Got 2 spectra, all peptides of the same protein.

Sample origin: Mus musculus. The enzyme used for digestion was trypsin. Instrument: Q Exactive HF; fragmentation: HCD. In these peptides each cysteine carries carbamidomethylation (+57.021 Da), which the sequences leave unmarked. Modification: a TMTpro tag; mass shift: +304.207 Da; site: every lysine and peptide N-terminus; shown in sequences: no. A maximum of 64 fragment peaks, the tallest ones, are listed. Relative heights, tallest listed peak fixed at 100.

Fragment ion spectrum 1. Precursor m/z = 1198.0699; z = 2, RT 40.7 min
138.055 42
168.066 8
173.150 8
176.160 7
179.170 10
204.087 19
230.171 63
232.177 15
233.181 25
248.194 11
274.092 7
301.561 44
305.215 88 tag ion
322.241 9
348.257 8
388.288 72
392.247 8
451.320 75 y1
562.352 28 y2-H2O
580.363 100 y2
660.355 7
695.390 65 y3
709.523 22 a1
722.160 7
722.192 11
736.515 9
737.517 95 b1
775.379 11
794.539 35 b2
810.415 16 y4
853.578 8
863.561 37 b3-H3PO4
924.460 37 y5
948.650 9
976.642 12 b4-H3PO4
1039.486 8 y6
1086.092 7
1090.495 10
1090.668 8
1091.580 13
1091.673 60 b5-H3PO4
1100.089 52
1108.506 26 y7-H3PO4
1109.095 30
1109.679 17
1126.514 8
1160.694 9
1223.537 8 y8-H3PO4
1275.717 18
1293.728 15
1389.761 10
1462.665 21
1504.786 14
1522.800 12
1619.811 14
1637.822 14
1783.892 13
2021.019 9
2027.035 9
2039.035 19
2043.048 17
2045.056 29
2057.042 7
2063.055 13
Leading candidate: KGS[+79.9663]LDS[+79.9663]DNDDEK
Estimated confidence: 99%

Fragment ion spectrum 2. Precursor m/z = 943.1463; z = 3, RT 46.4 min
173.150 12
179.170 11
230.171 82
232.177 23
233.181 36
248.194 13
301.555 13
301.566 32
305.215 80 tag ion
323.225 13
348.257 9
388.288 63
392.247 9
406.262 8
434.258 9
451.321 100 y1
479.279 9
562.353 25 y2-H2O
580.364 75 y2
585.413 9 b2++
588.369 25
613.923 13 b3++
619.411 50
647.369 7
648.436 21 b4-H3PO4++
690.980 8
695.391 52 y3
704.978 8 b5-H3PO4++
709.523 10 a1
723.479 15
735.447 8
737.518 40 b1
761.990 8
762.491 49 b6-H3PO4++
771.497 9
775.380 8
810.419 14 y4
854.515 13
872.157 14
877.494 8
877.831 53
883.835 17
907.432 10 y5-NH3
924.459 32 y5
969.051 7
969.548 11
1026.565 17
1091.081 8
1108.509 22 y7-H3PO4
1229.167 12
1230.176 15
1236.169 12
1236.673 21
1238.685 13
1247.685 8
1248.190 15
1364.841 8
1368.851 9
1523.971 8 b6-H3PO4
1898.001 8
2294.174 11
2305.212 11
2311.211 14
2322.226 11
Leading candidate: KKGS[+79.9663]LDS[+79.9663]DNDDEK
Estimated confidence: 99%

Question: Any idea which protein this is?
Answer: Anion exchange protein (Slc4a4, E9Q8N8).

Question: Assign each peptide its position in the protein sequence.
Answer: KKGSLDSDNDDEK (1023-1035), KGSLDSDNDDEK (1024-1035).

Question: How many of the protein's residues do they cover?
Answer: In residues: 13 of 1094, or 1%.